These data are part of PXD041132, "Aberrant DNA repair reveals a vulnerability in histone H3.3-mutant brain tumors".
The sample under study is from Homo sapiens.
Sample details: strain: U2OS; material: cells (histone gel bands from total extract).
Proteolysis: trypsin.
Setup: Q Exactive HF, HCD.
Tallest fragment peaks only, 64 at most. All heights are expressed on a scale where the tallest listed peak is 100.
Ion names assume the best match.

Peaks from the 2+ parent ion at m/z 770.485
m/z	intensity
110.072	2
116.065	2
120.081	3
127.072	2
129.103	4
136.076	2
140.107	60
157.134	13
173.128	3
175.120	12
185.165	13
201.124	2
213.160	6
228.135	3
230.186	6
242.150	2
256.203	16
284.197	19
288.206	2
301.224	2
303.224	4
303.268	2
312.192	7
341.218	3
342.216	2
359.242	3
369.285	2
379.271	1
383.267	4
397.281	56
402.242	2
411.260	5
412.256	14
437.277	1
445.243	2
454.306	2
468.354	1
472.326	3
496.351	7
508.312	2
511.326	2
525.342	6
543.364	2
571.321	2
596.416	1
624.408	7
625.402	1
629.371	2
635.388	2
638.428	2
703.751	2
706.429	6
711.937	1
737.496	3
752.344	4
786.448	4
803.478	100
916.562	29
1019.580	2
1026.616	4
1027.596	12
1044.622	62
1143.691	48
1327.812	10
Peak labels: 175.120 -> y1; 359.242 -> y2; 472.326 -> y3; 635.388 -> y4; 706.429 -> y5; 803.478 -> y6; 402.242 -> y6 2+; 916.562 -> y7; 1044.622 -> y8; 1143.691 -> y9; 1327.812 -> y10; 213.160 -> b2; 397.281 -> b3; 496.351 -> b4; 624.408 -> b5; 737.496 -> b6; 342.216 -> y2-NH3; 786.448 -> y6-NH3; 1027.596 -> y8-NH3; 379.271 -> b3-H2O; 185.165 -> a2; 369.285 -> a3; 468.354 -> a4; 596.416 -> a5; 228.135 -> VQ internal; 242.150 -> QL internal; 256.203 -> VK(prop)-CO internal; 284.197 -> VK(prop) internal; 341.218 -> VQL internal; 383.267 -> VK(prop)V internal; 412.256 -> K(prop)VQ internal; 445.243 -> LPAY internal; 511.326 -> VK(prop)VQ internal; 525.342 -> K(prop)VQL internal; 629.371 -> PAYLK(prop) internal; 136.076 -> imm Y
Interpretation: IVK(prop)VQLPAYLK(prop)R, probability 0.90
Modified residues: propionylation on K3 and propionylation on K11
Calculated mass: 1538.9548 Da
Intensity explained: 77%
Backbone bonds with an ion: 10 of 11
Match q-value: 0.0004
Residues the ladder does not order: I1-V2